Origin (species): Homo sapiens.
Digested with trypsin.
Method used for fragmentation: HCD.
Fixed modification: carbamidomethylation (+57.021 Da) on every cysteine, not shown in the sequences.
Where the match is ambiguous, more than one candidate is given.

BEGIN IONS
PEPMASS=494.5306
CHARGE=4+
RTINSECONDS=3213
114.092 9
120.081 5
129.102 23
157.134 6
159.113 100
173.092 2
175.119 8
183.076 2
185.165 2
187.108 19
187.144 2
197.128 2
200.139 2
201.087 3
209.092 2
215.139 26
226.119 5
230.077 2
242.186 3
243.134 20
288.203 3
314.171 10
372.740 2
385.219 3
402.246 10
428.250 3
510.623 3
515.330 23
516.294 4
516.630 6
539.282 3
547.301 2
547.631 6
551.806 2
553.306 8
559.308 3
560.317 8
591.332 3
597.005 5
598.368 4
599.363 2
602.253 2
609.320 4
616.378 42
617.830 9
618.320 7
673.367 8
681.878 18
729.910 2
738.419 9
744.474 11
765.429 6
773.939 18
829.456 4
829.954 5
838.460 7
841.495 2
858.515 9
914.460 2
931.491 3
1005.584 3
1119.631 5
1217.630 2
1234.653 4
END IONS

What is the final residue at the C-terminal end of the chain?
R, that is, arginine.

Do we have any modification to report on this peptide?
No, nothing to report.

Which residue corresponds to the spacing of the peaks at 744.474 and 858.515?
A residue mass of 114.043, that of asparagine (N), matches the observed gap of 114.041.

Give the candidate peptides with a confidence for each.
1) SVIEALKDNFNKTLNIR | confident, 99%

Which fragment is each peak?
120.081 = immonium F, 159.113 = a2, 173.092 = int. EA-CO, 175.119 = y1, 183.076 = int. EA-H2O, 187.108 = b2, 187.144 = int. TL-CO, 197.128 = int. TL-H2O, 201.087 = int. EA, 215.139 = int. TL, 230.077 = int. DN, 242.186 = int. LK, 243.134 = int. IE, 288.203 = y2, 314.171 = int. IEA, 372.740 = y6^2, 385.219 = y3-NH3, 402.246 = y3, 428.250 = int. ALKD, 515.330 = y4, 516.294 = y13^3, 516.630 = y13^3 13C, 551.806 = y9-NH3^2, 560.317 = y9^2, 597.005 = y15^3, 598.368 = y5-H2O, 609.320 = y10-NH3^2, 616.378 = y5, 617.830 = y10^2, 673.367 = y11-NH3^2, 681.878 = y11^2, 729.910 = y12-NH3^2, 738.419 = y12^2, 744.474 = y6, 765.429 = y13-NH3^2, 773.939 = y13^2, 829.456 = y14-H2O^2, 829.954 = y14-NH3^2, 838.460 = y14^2, 841.495 = y7-NH3, 858.515 = y7, 1005.584 = y8, 1119.631 = y9, 1217.630 = y10-NH3, 1234.653 = y10

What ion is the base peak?
m/z 159.113 is labelled a2, which refers to the first 2 residues (SV), charge 1+, minus CO.

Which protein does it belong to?
Ribosome-recycling factor, mitochondrial (MRRF, Q96E11), residues 94 to 110.

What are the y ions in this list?
y1, y2, y3, y4, y5, y6, y7, y8, y9, y10, y11, y12, y13, y14 and y15.

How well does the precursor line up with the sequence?
From the calculated m/z, 494.5297, an error of +1.8 ppm follows.